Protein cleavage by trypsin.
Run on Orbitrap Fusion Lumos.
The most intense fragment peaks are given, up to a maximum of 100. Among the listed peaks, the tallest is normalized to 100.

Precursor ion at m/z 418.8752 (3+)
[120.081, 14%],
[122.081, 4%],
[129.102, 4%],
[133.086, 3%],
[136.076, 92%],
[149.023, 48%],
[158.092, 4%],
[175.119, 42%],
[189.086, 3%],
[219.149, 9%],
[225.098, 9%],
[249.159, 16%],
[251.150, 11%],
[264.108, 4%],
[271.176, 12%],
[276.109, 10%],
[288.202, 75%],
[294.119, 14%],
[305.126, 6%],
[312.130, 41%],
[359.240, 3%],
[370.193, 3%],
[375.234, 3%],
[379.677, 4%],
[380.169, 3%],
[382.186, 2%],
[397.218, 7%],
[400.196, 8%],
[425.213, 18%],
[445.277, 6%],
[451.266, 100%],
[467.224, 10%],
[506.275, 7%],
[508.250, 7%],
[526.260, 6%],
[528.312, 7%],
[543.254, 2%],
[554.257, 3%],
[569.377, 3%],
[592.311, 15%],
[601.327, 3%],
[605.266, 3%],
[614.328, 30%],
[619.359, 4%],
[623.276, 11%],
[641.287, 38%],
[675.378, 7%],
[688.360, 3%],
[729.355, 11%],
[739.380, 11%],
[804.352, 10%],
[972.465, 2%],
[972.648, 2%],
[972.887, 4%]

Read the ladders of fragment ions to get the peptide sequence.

For the precursor at m/z 418.8752 in charge state 3+, the neutral mass is 1253.604 Da.

y ladder as read from the C-terminus, with water plus a proton (19.018) as the base:
y1 175.119: +156.101 = R
y2 288.202: +113.083 = L/I
y3 451.266: +163.064 = Y
y4 614.328: +163.062 = Y
y5 729.355: +115.027 = D
Between the last y ion and the whole peptide (MH+): 525.26 = unidentified residues

For the b series, read from the N-terminus and start from a proton (1.007):
b 312.130: +311.123 = unidentified residues
b 425.213: +113.083 = L/I
b 526.260: +101.047 = T
b 641.287: +115.027 = D
b 804.352: +163.065 = Y
Last b ion to MH+ minus water: 432.25 = unidentified residues

From these steps alone: (311.123 Da)LTDYYLR. Read L as L or I.

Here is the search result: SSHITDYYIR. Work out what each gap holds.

311.123 Da is SSH, whose residues add up to 311.123.
Peptide mass: 1253.604 Da (calculated).

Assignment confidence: 0.99
Fragment assignments: 136.076 immonium Y, 158.092 y1-NH3, 175.119 y1, 225.098 internal-SH, 251.150 internal-HI, 271.176 y2-NH3, 288.202 y2, 294.119 b3-H2O, 312.130 b3, 397.218 a4, 425.213 b4, 451.266 y3, 467.224 internal-HITD, 508.250 b5-H2O, 526.260 b5, 614.328 y4, 623.276 b6-H2O, 641.287 b6, 729.355 y5, 804.352 b7